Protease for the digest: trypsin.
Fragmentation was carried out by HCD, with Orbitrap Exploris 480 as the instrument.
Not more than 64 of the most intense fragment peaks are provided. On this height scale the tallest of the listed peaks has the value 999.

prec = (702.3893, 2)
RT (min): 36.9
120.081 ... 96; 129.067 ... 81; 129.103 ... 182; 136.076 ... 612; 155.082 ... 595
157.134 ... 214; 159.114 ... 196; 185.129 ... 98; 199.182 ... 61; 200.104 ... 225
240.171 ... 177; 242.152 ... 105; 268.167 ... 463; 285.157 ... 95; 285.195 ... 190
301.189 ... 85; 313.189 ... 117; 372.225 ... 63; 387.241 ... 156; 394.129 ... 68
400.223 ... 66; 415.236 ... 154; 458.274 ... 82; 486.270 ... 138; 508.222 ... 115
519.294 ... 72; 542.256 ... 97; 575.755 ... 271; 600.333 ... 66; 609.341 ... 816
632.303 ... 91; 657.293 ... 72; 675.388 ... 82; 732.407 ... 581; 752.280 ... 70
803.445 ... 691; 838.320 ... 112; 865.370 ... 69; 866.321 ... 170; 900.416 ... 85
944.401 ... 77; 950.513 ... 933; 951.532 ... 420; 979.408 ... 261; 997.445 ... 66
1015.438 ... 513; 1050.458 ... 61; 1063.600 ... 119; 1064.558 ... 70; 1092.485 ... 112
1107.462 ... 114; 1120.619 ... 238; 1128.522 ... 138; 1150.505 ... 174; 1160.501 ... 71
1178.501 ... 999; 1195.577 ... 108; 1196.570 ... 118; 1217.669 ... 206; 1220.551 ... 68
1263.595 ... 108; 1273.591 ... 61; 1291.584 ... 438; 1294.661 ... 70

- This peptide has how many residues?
  The peptide has 15 residues.

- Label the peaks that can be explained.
  - y3 +GPK, 301.189
- y4 +A, 372.225
- y5 +F, 519.294
- y7 +GV, 675.388
- y8 +G, 732.407
- y9 +A, 803.445
- y10 +F, 950.513
- y11 +I, 1063.600
- y12 +G, 1120.619
- y13 +P, 1217.669
- y13²⁺, 609.341
- y1-H2O, 129.103
- a2, 159.114
- int(PGI), 268.167
- int(AGGV), 285.157
- int(PGIF), 415.236
- int(PGIFA), 486.270
- Imm-F, 120.081

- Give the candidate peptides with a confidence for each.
  SVPGIFAGGVFAGPK
Probability: 0.99

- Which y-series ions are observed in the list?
  y3, y4, y5, y7, y8, y9, y10, y11, y12 and y13.

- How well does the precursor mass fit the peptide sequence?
  The computed m/z is 702.3877; the error is therefore +2.3 ppm.

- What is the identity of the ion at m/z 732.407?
  The signal at m/z 732.407 is annotated y8: the last 8 residues (GGVFAGPK), charge 1+.

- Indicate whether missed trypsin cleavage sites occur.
  No missed sites.